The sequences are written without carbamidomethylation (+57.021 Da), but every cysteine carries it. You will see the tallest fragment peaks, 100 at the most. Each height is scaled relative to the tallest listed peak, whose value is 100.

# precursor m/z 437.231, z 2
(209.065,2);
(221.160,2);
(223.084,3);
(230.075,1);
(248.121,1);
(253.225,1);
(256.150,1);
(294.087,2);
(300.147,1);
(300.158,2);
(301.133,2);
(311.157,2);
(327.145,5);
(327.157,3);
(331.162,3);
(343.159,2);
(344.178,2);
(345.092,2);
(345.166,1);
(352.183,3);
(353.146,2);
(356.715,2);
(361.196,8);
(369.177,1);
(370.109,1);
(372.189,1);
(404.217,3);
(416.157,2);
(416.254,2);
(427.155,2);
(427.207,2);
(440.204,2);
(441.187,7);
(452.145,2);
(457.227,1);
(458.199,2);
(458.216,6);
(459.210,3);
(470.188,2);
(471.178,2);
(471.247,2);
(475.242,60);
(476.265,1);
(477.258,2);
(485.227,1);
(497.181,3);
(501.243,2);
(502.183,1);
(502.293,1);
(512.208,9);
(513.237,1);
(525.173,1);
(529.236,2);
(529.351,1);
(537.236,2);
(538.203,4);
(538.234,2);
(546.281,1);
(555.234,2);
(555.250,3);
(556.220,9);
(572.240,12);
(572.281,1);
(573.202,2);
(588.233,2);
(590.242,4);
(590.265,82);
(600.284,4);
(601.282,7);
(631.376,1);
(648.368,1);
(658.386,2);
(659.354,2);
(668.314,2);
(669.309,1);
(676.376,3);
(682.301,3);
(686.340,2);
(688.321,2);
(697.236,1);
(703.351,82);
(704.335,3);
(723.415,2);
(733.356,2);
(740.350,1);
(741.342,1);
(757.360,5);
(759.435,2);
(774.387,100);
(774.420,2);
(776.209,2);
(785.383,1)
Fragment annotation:
- internal-DN, 230.075
- internal-IDN, 343.159
- y2-NH3, 344.178
- y5²⁺, 352.183
- y2, 361.196
- internal-DNW, 416.157
- y3-H2O, 457.227
- y3-NH3, 458.216
- y3, 475.242
- internal-IDNW, 529.236
- y4, 590.265
- y5, 703.351
- y6-NH3, 757.360
- y6, 774.387
Putative peptide: VAIDNWR (confident)
Mods: none; Monoisotopic mass: 872.4505 Da; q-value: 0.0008; Source protein: Glucose-6-phosphate 1-dehydrogenase (zwf, A0A0H3C940); Organism: Caulobacter vibrioides; Order not fixed by the main ion series: W6-R7

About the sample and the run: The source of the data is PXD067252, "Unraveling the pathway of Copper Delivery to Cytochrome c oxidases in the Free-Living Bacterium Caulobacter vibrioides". The material is from Caulobacter vibrioides NA1000. The digesting enzyme was trypsin. Instrument: timsTOF Pro.